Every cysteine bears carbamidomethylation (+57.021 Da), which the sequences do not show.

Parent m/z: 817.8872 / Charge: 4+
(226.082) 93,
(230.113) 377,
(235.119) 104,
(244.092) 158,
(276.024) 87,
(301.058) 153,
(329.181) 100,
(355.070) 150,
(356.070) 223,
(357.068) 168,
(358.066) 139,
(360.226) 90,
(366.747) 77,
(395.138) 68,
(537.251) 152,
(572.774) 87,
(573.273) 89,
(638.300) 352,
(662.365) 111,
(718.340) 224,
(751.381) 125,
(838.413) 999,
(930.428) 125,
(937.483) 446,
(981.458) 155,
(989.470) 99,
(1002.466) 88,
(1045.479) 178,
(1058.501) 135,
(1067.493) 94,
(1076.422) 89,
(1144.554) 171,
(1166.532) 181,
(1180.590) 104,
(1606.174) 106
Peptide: no peptide assigned
Neutral mass: 3267.520 Da

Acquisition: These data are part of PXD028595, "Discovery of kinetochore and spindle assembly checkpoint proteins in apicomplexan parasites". Species: Plasmodium berghei anka. The study seeks kinetochore and spindle assembly checkpoint proteins in apicomplexan parasites, which lack most canonical kinetochore components. Tagged candidate proteins in Plasmodium berghei were immunoprecipitated and their interacting partners identified by LC-MS/MS, leading to nine new apicomplexan kinetochore proteins. The instrument was Q Exactive HF.